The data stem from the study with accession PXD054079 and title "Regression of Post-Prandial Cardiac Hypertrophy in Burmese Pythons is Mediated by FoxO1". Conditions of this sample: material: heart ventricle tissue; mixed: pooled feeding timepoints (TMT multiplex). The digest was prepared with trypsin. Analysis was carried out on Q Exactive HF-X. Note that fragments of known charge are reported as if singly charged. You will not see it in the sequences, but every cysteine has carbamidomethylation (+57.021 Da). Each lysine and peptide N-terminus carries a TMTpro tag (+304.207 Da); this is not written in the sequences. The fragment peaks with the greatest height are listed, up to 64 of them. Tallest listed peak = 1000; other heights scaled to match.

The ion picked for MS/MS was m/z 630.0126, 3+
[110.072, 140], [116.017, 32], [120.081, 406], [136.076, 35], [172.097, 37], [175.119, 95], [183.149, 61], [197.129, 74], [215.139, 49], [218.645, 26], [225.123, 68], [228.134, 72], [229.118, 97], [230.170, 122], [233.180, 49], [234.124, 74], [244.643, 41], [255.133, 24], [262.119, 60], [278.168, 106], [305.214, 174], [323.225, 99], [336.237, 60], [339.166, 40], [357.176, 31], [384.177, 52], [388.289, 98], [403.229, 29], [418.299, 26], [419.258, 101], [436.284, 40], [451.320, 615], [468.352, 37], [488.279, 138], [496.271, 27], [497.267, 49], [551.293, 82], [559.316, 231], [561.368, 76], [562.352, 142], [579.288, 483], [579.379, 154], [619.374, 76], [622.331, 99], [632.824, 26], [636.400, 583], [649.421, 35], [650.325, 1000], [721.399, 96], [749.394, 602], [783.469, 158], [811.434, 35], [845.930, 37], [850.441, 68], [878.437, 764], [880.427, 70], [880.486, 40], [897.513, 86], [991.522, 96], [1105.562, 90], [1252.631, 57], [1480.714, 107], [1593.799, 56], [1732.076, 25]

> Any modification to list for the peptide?
None to report.

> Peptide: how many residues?
The peptide is 11 residues long.

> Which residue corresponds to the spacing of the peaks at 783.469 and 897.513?
The gap equals 114.044 and corresponds to asparagine (N), which has a residue mass of 114.043.

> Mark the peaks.
m/z 451.320: y1
m/z 579.379: y2
m/z 636.400: y3
m/z 783.469: y4
m/z 897.513: y5
m/z 419.258: b1
m/z 579.288: b2
m/z 650.325: b3
m/z 749.394: b4
m/z 878.437: b5
m/z 991.522: b6
m/z 1105.562: b7
m/z 1252.631: b8
m/z 561.368: y2-H2O
m/z 562.352: y2-NH3
m/z 619.374: y3-NH3
m/z 880.486: y5-NH3
m/z 551.293: a2
m/z 622.331: a3
m/z 721.399: a4
m/z 850.441: a5
m/z 228.134: internal LN
m/z 229.118: internal VE
m/z 234.124: internal NF-CO
m/z 262.119: internal NF
m/z 339.166: internal ELN-H2O
m/z 357.176: internal ELN
m/z 120.081: imm(F)
m/z 305.214: cleaved tag

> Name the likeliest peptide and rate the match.
#1 NCAVELNFGQK (confidence 99%)

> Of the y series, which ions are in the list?
y1, y2, y3, y4 and y5.